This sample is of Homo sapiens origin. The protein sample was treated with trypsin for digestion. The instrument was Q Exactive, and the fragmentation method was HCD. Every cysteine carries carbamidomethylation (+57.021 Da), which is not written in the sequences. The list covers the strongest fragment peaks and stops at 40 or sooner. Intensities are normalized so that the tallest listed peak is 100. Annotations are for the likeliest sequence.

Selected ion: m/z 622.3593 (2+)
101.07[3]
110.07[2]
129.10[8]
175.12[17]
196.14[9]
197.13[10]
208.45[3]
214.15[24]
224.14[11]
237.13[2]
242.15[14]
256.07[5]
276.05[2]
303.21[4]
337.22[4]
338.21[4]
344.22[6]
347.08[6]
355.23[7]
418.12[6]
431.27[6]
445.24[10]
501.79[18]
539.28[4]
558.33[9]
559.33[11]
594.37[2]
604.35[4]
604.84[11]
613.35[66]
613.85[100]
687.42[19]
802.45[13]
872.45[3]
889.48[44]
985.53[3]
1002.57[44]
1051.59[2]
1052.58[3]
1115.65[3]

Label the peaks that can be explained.
- 175.12: y1 +R
- 303.21: y2 +K
- 431.27: y3 +Q
- 559.33: y4 +Q
- 687.42: y5 +K
- 344.22: y5 2+
- 802.45: y6 +D
- 889.48: y7 +S
- 445.24: y7 2+
- 1002.57: y8 +L
- 501.79: y8 2+
- 1115.65: y9 +L
- 558.33: y9 2+
- 242.15: b2 +QL
- 355.23: b3 +L
- 872.45: y7-NH3
- 224.14: b2-H2O
- 337.22: b3-H2O
- 338.21: b3-NH3
- 539.28: b5-H2O
- 1051.59: b9-H2O
- 1052.58: b9-NH3
- 101.07: a1
- 214.15: a2
- 613.35: precursor-H2O 2+
- 613.85: precursor-NH3 2+

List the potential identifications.
QLLSDKQQKR
Chance of being right: 99%